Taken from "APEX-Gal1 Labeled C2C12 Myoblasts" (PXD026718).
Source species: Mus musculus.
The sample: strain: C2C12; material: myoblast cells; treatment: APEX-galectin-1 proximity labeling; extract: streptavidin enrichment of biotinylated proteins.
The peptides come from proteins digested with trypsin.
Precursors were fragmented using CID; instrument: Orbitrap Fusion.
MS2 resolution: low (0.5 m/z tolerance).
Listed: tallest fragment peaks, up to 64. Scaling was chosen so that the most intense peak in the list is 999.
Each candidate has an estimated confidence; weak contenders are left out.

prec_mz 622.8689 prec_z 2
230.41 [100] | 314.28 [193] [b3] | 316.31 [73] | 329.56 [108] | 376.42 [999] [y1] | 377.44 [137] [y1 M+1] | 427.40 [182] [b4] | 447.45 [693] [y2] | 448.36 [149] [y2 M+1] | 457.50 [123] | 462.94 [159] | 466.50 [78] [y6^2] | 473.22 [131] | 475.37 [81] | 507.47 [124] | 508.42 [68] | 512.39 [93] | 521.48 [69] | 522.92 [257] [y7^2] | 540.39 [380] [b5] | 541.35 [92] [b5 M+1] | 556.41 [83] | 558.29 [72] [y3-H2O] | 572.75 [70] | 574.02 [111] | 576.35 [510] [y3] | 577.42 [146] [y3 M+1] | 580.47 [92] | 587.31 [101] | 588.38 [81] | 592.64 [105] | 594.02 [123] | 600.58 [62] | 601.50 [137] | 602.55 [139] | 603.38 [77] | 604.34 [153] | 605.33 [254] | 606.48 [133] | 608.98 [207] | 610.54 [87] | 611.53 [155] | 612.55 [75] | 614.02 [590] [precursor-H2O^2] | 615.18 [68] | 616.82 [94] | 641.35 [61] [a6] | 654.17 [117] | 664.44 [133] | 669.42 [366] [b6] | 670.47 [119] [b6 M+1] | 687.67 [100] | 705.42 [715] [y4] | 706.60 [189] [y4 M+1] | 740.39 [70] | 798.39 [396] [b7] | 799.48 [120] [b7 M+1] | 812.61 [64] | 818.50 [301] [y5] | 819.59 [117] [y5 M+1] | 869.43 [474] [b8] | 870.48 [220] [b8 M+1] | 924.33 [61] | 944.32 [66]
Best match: AELLLEEAK(tmt) (99%)
Modified residues: a TMT 6/10/11-plex tag on K9; Molecular formula: C53[13C]4H98N11[15N]O18; Theoretical neutral mass: 1243.7227 Da; Intensity explained: 65%; Bonds covered: 7 of 8; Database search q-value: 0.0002; Protein match: Laminin subunit beta-1 (Lamb1, P02469); Taxon: Mus musculus; Order not shown by the fragments: A1-E2